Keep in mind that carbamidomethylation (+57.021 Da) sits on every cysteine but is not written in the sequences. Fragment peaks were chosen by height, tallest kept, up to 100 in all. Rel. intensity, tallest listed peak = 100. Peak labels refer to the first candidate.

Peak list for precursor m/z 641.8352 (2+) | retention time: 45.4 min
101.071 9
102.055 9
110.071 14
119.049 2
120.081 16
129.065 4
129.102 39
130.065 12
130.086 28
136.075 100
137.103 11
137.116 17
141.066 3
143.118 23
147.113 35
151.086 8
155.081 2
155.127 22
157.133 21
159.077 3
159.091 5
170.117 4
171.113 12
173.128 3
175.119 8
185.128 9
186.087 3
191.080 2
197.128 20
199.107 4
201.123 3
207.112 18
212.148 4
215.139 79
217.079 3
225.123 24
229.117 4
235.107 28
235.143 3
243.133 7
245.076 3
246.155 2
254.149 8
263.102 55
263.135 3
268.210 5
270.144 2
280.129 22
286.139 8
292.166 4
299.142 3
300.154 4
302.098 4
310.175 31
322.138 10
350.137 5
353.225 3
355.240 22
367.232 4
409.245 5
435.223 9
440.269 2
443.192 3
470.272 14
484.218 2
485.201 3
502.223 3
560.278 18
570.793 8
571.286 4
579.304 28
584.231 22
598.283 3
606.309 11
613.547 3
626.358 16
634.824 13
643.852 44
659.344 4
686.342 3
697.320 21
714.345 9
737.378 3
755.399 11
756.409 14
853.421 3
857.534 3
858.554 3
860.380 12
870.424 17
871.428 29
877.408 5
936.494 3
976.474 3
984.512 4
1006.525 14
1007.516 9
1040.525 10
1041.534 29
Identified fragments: 155.13 -> y1 +K(+8) | 268.21 -> y2 +L | 355.24 -> y3 +S | 470.27 -> y4 +D | 626.36 -> y6 +GV | 755.40 -> y7 +E | 870.42 -> y8 +D | 1040.53 -> y10 +GL | 243.13 -> b2 +EL | 300.15 -> b3 +G | 137.12 -> y1-H2O | 225.12 -> b2-H2O | 102.06 -> a1 | 215.14 -> a2 | 286.14 -> int GLD | 302.10 -> int DEG
Top hit: ELGLDEGVDSLK(+8) - near certain, 99%
Formula: C48[13C]6H91N11[15N]2O22
Calculated mass: 1281.6544 Da
Error: +1.2 ppm
Matched intensity: 22%
Bonds covered: 9 of 11
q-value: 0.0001
From protein: DnaJ homolog subfamily C member 9 (DNAJC9, Q8WXX5)
Residues: 206-217
Measured neutral mass: 1281.656 Da
Order not fixed by the main ion series: E1-L2, G7-V8

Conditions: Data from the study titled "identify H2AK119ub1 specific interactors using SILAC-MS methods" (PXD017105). Origin (species): Homo sapiens. Conditions of this sample: strain: HEK293T; material: nuclear extract pull-down; extract: mononucleosome pull-down, in-gel digest; bait: H2AK119ub1 mononucleosome and unmodified H2A mononucleosome mixed. The proteins were cleaved with trypsin. Peptides were fragmented with HCD and the spectra were recorded on Q Exactive.